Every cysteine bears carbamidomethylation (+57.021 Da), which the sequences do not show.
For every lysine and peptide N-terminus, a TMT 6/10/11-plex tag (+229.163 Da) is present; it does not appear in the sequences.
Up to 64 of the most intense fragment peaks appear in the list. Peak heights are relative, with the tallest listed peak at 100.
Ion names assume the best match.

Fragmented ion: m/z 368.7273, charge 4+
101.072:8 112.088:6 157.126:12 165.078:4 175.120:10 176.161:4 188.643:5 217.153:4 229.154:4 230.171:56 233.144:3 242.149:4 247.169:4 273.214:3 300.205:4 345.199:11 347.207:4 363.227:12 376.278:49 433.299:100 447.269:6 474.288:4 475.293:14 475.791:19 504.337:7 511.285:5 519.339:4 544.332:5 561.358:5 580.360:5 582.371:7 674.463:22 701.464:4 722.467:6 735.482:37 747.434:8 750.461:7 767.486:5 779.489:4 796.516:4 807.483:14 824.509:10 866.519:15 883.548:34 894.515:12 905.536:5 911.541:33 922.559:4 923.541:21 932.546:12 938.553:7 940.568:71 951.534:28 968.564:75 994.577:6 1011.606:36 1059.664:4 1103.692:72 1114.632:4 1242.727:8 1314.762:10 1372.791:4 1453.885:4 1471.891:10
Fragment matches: 112.088 -> imm. R-NH3, 188.643 -> y1^2, 217.153 -> y2^2, 230.171 -> cleaved tag, 300.205 -> b3^2, 347.207 -> b9^3, 376.278 -> y1, 433.299 -> y2, 447.269 -> b7-H2O^2, 504.337 -> y3, 544.332 -> y4-NH3, 561.358 -> y4, 582.371 -> b3-NH3, 750.461 -> b5-NH3, 767.486 -> b5, 796.516 -> a6, 807.483 -> b6-NH3, 824.509 -> b6, 883.548 -> a7, 894.515 -> b7-NH3, 911.541 -> b7, 940.568 -> a8, 951.534 -> b8-NH3, 968.564 -> b8, 1471.891 -> p
Proposed peptides: {"RGRPAGSGAGK": "99%"}
Modifications: only the fixed ones; Calculated monoisotopic mass: 1470.8785 Da; Precursor mass error: +1.1 ppm; Bonds covered: 7 of 10; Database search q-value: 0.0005; Protein: H-NS histone family protein (PHG180, Q7WXF4); Taxon: Cupriavidus necator; Measured neutral mass: 1470.880 Da

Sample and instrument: The sample material stems from Cupriavidus necator H16. Cells lysed in urea or heated over a 30–100 °C gradient then lysed; tryptic digestion, TMT-10plex labelling for thermal profiling; nano-LC C18, 300 min gradient; Q Exactive positive mode, top-12 DDA HCD; MaxQuant search. Protein digestion was performed with trypsin. Which instrument? Q Exactive. The software merged each recognised isotope cluster into one peak at charge 1.